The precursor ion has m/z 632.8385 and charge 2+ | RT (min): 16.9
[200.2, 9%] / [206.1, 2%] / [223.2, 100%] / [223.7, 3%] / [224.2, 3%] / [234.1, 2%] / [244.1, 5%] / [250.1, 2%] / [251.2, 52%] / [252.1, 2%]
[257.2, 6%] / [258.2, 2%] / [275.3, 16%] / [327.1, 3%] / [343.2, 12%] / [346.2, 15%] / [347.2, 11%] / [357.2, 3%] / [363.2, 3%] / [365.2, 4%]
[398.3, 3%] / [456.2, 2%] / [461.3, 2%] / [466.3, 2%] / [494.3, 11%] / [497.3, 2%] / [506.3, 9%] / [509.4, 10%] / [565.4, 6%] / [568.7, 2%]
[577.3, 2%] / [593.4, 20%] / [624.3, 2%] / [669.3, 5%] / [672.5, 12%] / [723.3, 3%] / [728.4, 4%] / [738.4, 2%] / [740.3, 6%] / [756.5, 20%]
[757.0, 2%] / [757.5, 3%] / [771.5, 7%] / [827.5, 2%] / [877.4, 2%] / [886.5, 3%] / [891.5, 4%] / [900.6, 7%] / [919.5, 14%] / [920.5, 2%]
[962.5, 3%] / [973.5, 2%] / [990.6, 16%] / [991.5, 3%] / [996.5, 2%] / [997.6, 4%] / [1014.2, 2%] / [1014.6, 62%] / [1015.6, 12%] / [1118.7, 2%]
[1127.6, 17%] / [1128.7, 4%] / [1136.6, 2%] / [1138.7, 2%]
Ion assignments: y2 275.3 | y3 346.2 | y4 509.4 | y5 672.5 | y6 771.5 | y7 900.6 | y8 1014.6 | y9 1127.6 | b2 251.2 | b3 365.2 | b4 494.3 | b5 593.4 | b6 756.5 | b7 919.5 | b8 990.6 | b9 1118.7 | y2-H2O 257.2 | y8-H2O 996.5 | y8-NH3 997.6 | b8-NH3 973.5 | a2 223.2 | a4 466.3 | a5 565.4 | a7 891.5 | a8 962.5 | b7 M+1 920.5 | b8 M+1 991.5 | y8 M+1 1015.6 | y9 M+1 1128.7
Possible identities:
1. HINEVYYAKK	firm, 99%
Modified residues: none
Elemental formula: C59H89N15O16
Theoretical neutral mass: 1263.6612 Da
Bond coverage: 9 of 9
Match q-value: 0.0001
Observed mass: 1263.662 Da
Residues the ladder does not order: none

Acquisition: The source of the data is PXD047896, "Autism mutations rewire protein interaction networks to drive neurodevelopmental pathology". Source species: Homo sapiens. Sample conditions: method: Orbitrap Fusion Lumos, label-free. Cleaved with trypsin. Fragmentation technique: HCD. Low-resolution MS/MS; allow 0.5 m/z on fragment masses.